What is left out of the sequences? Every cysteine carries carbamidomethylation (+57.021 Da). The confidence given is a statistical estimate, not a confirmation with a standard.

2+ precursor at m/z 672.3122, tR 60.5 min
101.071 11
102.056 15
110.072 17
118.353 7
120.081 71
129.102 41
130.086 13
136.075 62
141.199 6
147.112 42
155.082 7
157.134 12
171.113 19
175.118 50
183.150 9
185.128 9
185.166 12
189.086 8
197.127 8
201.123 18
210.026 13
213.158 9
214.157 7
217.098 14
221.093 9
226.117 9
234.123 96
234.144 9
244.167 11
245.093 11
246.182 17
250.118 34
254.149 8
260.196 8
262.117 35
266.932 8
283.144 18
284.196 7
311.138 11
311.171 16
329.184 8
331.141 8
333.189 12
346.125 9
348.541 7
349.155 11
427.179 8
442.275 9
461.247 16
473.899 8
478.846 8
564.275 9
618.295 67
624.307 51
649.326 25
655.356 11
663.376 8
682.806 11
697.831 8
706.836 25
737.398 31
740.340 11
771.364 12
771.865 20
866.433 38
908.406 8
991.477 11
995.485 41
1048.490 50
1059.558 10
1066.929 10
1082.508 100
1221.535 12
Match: NFSEEIYQSAR
Confidence: 99%
Modifications: none
Formula: C58H86N16O21
Calculated monoisotopic mass: 1342.6153 Da
Precursor error: -4.1 ppm
Bond coverage: 8 of 10
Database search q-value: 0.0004
Source protein: Uncharacterized protein (AXG93_2167s1070, A0A176W420)
Protein positions: 103-113
Order not shown by the fragments: N1-F2, S9-A10
Explained peaks: {"imm. Q": 101.071, "imm. E": 102.056, "imm. F": 120.081, "imm. Y": 136.075, "y1": 175.118, "a2": 234.123, "b2-17": 245.093, "b2": 262.117, "b3-18": 331.141, "y3": 333.189, "int SEE": 346.125, "b3": 349.155, "y4": 461.247, "y5": 624.307, "y6": 737.398, "y7": 866.433, "y8": 995.485, "y9": 1082.508}

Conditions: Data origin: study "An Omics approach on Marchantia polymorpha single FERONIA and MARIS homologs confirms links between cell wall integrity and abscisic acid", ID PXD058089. The sample was taken from Marchantia polymorpha. Recorded for this sample: run type: fraction series; material: thallus with rhizoids; pooled conditions: Tak-1, Tak-2, Mpfer-1, Mpmri-1; extract: strong cation exchange fractionation; fraction: SCX fraction 7. Protein digestion was performed with trypsin. For these measurements the instrument was Q Exactive Plus and fragmentation was done by HCD.